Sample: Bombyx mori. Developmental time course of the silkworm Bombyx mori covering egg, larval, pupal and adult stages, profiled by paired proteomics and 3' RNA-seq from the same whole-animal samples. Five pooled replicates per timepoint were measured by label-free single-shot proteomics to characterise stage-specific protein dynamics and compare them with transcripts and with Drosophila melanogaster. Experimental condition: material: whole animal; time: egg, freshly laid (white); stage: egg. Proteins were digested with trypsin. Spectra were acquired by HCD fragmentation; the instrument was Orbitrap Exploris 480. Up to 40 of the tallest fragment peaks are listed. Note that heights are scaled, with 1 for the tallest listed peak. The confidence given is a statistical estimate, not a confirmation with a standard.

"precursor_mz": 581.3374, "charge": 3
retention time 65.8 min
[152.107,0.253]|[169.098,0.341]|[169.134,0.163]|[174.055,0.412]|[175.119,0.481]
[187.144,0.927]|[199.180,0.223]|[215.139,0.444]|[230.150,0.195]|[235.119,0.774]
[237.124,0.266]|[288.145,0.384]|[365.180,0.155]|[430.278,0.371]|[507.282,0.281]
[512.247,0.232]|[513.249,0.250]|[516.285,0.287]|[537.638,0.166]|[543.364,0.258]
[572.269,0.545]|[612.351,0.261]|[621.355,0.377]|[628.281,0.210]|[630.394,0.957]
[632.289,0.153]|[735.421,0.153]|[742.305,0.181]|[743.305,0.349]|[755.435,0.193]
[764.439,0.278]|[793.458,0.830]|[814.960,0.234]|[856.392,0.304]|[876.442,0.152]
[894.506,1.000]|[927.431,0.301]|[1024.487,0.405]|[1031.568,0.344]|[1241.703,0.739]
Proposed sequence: LTGTKPLHTYSLAALR
Estimated confidence: 0.99
Elemental formula: C79H132N22O22
Error: +1.0 ppm
Explained intensity: 57%
From protein: Vanin C-terminal domain-containing protein (A0A8R2M9T4)
Protein positions: 284-299
Organism: Bombyx mori
Labelled peaks: 175.119 [y1+], 187.144 [a2+], 215.139 [b2+], 230.150 [int TK], 430.278 [y4+], 507.282 [y9-H2O++], 516.285 [y9++], 543.364 [y5+], 612.351 [y11-H2O++], 621.355 [y11++], 630.394 [y6+], 755.435 [y14-H2O++], 764.439 [y14++], 793.458 [y7+], 814.960 [y15++], 894.506 [y8+], 1031.568 [y9+], 1241.703 [y11+]